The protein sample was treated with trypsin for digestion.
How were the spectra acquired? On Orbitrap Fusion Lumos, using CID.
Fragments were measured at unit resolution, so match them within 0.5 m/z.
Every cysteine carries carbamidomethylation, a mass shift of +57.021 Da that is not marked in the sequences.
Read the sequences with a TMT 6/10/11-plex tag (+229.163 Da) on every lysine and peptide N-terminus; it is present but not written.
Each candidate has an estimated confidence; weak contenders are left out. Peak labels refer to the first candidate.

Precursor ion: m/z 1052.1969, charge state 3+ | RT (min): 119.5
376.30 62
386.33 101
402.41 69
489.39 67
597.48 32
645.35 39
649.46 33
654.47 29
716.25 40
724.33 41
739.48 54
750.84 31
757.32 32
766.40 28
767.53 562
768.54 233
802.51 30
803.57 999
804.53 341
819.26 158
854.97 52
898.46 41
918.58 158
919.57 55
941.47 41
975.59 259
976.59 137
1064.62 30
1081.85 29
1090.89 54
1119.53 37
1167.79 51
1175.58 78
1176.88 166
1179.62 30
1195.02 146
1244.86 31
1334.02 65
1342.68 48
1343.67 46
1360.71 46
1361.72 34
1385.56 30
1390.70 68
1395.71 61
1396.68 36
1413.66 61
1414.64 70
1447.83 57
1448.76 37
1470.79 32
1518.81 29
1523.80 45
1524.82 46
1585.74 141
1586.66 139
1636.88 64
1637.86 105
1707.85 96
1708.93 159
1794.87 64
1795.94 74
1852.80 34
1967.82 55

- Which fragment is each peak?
  - 376.30: y(1) +K
- 489.39: y(2) +L
- 649.46: y(3) +C
- 803.57: y(5) +PG
- 402.41: y(5)^2
- 918.58: y(6) +D
- 975.59: y(7) +G
- 1175.58: y(9) +EA
- 1360.71: y(11) +GQ
- 1447.83: y(12) +S
- 724.33: y(12)^2
- 1518.81: y(13) +A
- 1195.02: y(21)^2
- 386.33: b(2) +GV
- 597.48: b(4) +PN
- 654.47: b(5) +G
- 767.53: b(6) +I
- 1064.62: b(9) +PAE
- 1179.62: b(10) +D
- 1395.71: b(12) +SE
- 1523.80: b(13) +Q
- 1636.88: b(14) +L
- 819.26: b(14)^2
- 1707.85: b(15) +A
- 1794.87: b(16) +S
- 1176.88: b(22)^2
- 1342.68: y(11)-H2O
- 1167.79: b(22)-H2O^2
- 739.48: a(6)
- 768.54: b(6) M+1
- 804.53: y(5) M+1
- 919.57: y(6) M+1
- 976.59: y(7) M+1
- 1361.72: y(11) M+1
- 1396.68: b(12) M+1
- 1448.76: y(12) M+1
- 1524.82: b(13) M+1
- 1795.94: b(16) M+1

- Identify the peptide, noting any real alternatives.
  * GVPNGIPAEDSEQLASGQEAGDPGCLK - 99%